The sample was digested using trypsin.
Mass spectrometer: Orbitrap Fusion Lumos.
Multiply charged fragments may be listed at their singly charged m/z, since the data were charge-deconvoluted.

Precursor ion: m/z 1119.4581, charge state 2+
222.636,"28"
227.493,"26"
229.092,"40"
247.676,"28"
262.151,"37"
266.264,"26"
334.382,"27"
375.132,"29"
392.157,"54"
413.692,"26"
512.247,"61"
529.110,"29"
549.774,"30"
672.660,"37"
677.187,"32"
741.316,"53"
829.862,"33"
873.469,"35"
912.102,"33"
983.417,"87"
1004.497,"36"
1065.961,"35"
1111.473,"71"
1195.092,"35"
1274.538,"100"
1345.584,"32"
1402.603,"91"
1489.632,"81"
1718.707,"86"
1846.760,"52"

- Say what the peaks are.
  y10: 1274.538
y12: 1402.603
y8: 983.417
y15: 1718.707
y13: 1489.632
y9: 1111.473
y4: 512.247
b3: 392.157
y6: 741.316
y16: 1846.760
b2: 229.092
y2: 262.151
y11: 1345.584
b3-NH3: 375.132

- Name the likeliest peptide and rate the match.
  NNYQNDSGAYQNQNDSYSR
Conf.: confident